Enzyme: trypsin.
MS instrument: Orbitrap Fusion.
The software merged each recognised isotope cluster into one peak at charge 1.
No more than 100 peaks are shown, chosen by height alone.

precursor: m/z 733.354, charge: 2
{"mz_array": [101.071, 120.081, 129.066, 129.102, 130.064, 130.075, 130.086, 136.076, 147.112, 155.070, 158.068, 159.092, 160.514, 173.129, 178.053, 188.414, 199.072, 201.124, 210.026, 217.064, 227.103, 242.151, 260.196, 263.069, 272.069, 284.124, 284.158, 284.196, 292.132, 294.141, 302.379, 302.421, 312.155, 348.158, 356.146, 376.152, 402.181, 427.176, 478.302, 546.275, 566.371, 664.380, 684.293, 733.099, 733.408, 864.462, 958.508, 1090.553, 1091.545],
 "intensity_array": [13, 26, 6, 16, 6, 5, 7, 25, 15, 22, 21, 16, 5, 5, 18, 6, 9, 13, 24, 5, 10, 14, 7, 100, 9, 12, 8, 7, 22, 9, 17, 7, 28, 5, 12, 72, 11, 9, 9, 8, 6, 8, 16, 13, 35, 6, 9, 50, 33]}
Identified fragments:
y1 +K: 147.112
y2 +I: 260.196
y4 +AF: 478.302
y5 +W: 664.380
y7 +EA: 864.462
y9 +PE: 1090.553
b2 +M(+15.99)D: 263.069
b3 +L: 376.152
y1-H2O: 129.102
y1-NH3: 130.086
b2-CH4SO: 199.072
b3-CH4SO: 312.155
a3: 348.158
int. PE: 227.103
int. PEE: 356.146
int. PEEAWA: 684.293
Imm-F: 120.081
Imm-W: 159.092
Ranking: {"M(+15.99)DLPEEAWAFIK": "99%"}
Modifications: oxidation on M1; Chemical formula: C68H100N14O20S; Monoisotopic mass: 1464.6959 Da; Intensity explained: 51%; Cleavages seen: 7 of 11; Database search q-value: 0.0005; Measured neutral mass: 1464.693 Da